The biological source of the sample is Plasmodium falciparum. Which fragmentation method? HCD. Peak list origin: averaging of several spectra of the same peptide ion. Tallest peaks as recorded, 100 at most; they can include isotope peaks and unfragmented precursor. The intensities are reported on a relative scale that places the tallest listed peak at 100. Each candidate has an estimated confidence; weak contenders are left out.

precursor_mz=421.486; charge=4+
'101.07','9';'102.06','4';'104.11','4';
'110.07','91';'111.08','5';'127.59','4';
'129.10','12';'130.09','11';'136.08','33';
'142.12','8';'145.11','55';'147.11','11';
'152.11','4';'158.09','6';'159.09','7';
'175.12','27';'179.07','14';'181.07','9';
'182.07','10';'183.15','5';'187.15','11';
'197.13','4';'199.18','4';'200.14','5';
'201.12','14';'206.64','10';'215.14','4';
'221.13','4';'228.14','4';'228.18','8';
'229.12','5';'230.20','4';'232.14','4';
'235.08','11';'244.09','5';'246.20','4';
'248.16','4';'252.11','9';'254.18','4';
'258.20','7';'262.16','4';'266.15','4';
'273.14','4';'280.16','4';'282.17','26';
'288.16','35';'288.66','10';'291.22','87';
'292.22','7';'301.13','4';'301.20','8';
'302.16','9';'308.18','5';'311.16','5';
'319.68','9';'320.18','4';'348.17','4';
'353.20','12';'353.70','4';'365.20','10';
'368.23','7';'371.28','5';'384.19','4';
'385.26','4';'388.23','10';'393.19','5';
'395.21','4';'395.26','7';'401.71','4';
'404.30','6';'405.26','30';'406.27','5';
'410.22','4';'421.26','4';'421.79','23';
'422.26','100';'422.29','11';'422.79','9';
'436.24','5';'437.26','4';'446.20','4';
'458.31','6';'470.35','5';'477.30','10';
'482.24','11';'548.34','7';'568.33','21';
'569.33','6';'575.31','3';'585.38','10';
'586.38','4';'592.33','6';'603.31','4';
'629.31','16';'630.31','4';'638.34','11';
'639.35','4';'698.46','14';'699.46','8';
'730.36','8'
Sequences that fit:
* [iTRAQ4plex]-HIQDIINHYNK[iTRAQ4plex], probability 0.99
PTMs: an iTRAQ 4-plex tag on the N-terminus and an iTRAQ 4-plex tag on K11
Theoretical neutral mass: 1681.9144 Da
Bond coverage: 9 of 10
Explained peaks:
immonium H: 110.07
y1: 291.22
cleaved tag: 145.11
immonium Y: 136.08
y2: 405.26
b1: 282.17
y3: 568.33
y4²⁺: 353.20
b4: 638.34
internal-INH: 365.20
y2-NH3: 388.23
immonium Q: 101.07
b4²⁺: 319.68
y1 iso1: 292.22
b2: 395.26
y3 iso1: 569.33
immonium H iso1: 111.08
y2 iso1: 406.27
b4-NH3²⁺: 311.16
b4²⁺ iso1: 320.18
a1: 254.18
b3²⁺: 262.16
y5-NH3²⁺: 401.71
y5²⁺: 410.22
b4 iso1: 639.35
y4²⁺ iso1: 353.70